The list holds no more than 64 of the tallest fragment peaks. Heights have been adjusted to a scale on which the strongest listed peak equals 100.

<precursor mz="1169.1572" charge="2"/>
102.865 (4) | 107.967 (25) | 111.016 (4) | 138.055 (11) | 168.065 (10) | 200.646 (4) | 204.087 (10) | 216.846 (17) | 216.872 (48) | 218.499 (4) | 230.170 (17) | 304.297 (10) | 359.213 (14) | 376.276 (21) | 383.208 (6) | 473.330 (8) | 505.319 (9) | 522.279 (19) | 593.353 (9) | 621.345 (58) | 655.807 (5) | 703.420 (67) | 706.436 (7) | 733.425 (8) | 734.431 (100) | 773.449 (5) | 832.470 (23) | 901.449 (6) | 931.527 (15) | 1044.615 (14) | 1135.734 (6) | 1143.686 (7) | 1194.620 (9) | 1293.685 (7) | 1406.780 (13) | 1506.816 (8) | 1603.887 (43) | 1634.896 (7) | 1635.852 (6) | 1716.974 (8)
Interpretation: [TMT6plex]-EYVLPSFEVLVEPTEK[TMT6plex] - 99%
PTMs: a TMT 6/10/11-plex tag on the N-terminus and a TMT 6/10/11-plex tag on K16
Precursor mass error: +3.3 ppm
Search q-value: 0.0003
Species: Rattus norvegicus
Measured neutral mass: 2336.300 Da
Residues whose order the peaks leave open: S6-E8, P13-T14
Peaks accounted for: 230.17 (cleaved tag); 359.21 (b1); 376.28 (y1); 505.32 (y2); 522.28 (b2); 593.35 (a3); 621.35 (b3); 703.42 (y4); 706.44 (a4); 734.43 (b4); 832.47 (y5); 931.53 (y6); 1044.62 (y7); 1143.69 (y8); 1194.62 (b8); 1293.69 (b9); 1406.78 (b10); 1506.82 (y11); 1603.89 (y12); 1634.90 (b12); 1716.97 (y13)

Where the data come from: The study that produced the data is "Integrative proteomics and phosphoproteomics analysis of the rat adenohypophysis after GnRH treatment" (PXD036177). The sample originates from Rattus norvegicus. The sample: material: adenohypophysis; multiplexed conditions: negative control and GnRH (gonadorelin) treated. The digesting enzyme was trypsin. Spectra from Q Exactive HF, fragmentation method HCD.